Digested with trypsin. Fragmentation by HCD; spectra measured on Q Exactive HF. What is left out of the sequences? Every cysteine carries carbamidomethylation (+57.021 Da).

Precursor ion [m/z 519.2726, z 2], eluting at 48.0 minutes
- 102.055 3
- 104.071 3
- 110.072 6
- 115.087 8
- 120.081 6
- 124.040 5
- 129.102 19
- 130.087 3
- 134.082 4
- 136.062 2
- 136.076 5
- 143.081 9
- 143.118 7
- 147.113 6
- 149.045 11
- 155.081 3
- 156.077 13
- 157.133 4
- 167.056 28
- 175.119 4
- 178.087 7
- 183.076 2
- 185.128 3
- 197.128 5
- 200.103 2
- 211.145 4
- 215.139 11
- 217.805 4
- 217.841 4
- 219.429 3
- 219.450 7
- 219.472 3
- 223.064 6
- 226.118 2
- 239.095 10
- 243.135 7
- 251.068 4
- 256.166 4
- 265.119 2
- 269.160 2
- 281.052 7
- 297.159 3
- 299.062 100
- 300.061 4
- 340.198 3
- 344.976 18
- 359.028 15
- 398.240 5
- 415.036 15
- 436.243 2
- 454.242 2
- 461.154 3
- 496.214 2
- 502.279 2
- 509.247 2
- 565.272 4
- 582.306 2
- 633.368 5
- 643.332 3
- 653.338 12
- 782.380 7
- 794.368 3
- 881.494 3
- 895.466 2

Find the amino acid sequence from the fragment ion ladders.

The neutral mass is 1036.531 Da for the 2+ precursor at m/z 519.2726.

y ions, from the C-terminus, starting at water plus a proton (19.018):
y1 156.077: +137.059 = H
y2 269.160: +113.083 = L/I
y3 340.198: +71.038 = A
y4 454.242: +114.044 = N
y6 653.338: +199.096 = tentatively A + Q, order unknown
y7 782.380: +129.042 = E
y8 895.466: +113.086 = L/I
From the final y ion to the whole peptide (MH+): 142.07 = perhaps A + A

Reading from the N-terminal end, the b series starts at a proton (1.007):
b2 143.081: +142.074 = perhaps A + A
b3 256.166: +113.085 = L/I

The steps fix {142.074}LE{199.096}NALH, where a mass stands for residues that they leave open. L stands for leucine or isoleucine, which have the same mass.

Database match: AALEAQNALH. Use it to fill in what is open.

142.074: AA, 142.074 by calculation
199.096: AQ, 199.096 by calculation
Whole peptide: calculated 1036.530 Da, measured 1036.531.

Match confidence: 99%
Identified fragments:
102.06: imm E
110.07: imm H
115.09: a2
143.08: b2
156.08: y1
256.17: b3
269.16: y2
340.20: y3
454.24: y4
565.27: y5-NH3
653.34: y6
782.38: y7
895.47: y8